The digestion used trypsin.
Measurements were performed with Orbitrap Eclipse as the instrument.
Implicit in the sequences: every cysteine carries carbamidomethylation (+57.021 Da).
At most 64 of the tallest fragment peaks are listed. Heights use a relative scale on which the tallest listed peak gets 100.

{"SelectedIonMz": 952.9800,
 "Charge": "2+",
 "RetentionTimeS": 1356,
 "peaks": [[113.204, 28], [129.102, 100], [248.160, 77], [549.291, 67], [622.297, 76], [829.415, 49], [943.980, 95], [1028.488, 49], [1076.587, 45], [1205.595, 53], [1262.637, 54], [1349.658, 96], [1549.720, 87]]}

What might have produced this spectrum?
{"KVQAESGEAQNTLTAETK": "firm"}

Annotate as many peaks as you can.
248.160 = y2 | 549.291 = y5 | 1205.595 = y11 | 1262.637 = y12 | 1349.658 = y13 | 1549.720 = y15 | 829.415 = b8 | 1028.488 = b10 | 622.297 = b12²⁺ | 129.102 = y1-H2O | 943.980 = parent-H2O²⁺

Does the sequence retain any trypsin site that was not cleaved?
Yes: after K1 (1 in all).

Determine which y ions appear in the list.
y2, y5, y11, y12, y13 and y15.